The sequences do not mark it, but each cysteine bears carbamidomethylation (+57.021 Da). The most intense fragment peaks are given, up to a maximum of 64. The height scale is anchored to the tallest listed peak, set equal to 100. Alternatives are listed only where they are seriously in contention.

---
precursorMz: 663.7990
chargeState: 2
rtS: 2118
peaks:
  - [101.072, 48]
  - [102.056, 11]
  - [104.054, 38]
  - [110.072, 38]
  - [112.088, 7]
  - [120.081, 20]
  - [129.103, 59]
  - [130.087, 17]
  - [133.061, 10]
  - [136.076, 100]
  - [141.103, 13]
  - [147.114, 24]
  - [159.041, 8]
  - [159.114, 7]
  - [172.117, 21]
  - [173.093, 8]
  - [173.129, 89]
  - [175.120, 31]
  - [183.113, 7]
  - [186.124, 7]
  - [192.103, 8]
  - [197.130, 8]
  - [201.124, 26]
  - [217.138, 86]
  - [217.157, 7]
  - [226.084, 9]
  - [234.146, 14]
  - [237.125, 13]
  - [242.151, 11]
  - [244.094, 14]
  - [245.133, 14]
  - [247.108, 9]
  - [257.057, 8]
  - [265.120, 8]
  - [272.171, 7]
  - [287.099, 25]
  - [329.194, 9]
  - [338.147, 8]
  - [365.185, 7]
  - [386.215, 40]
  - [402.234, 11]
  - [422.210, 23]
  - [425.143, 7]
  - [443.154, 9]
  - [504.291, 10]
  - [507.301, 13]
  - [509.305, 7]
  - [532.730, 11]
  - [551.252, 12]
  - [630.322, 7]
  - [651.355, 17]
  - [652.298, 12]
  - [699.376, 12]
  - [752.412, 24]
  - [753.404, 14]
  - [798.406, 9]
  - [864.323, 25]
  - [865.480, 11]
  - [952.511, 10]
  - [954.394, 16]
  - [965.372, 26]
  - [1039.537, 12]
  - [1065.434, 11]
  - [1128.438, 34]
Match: MIQGGGMTEGMSK, near certain
Mods: none | Formula: C52H91N15O19S3 | Calculated mass: 1325.5778 Da | Share of listed intensity explained: 31% | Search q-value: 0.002 | Protein: Peptidyl-prolyl cis-trans isomerase (ppiB, Q1PYD2) | Position in protein: 75-87 | Measured neutral mass: 1325.583 Da | Termini: one end was not made by the enzyme
Peak annotations: 101.072 = immonium Q | 102.056 = immonium E | 104.054 = immonium M | 129.103 = y1-H2O+ | 130.087 = y1-NH3+ | 147.114 = y1+ | 217.138 = a2+ | 234.146 = y2+ | 245.133 = b2+ | 365.185 = y3+ | 422.210 = y4+ | 532.730 = y11-H2O++ | 551.252 = y5+ | 652.298 = y6+ | 1065.434 = y11-NH3+

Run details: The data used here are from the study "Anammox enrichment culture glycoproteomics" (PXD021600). The study's record names Candidatus Kuenenia stuttgartensis and Candidatus Brocadia sapporoensis. Bead-beating lysis, TCA precipitation, reduction/alkylation, trypsin digestion, HLB desalting, optional ZIC glycopeptide enrichment or in-gel digestion; nanoLC C18 on Q Exactive Plus, DDA top10 (MS2 17K or 140K resolution). Sample details: material: enrichment culture biomass. The digestion used trypsin. These are HCD spectra.